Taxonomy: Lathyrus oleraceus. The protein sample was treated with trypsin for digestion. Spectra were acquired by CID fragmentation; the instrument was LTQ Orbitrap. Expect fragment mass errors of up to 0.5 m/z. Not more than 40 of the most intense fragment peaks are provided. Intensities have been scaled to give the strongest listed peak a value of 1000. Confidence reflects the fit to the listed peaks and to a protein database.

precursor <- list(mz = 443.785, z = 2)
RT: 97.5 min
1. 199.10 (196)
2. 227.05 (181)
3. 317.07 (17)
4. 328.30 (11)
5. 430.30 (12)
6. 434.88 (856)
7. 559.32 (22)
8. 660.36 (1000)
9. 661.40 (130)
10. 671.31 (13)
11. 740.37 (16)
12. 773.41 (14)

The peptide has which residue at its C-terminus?
K (lysine).

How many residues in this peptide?
It contains 8 residues.

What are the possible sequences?
LITELGIK
Conf.: very likely, 85%
Close rivals: IITELGIK (long shot, 15%)
The sequence fits with Ile and with Leu.

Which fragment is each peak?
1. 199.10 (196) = a(2)
2. 227.05 (181) = b(2)
3. 317.07 (17) = unknown
4. 328.30 (11) = unknown
5. 430.30 (12) = y(4)
6. 434.88 (856) = parent-18^2
7. 559.32 (22) = y(5)
8. 660.36 (1000) = y(6)
9. 661.40 (130) = y(6) isotope
10. 671.31 (13) = unknown
11. 740.37 (16) = b(7)
12. 773.41 (14) = unknown

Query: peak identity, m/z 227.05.
m/z 227.05 corresponds to b(2), i.e. the first 2 residues (LI), charge 1+.

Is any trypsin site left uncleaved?
None.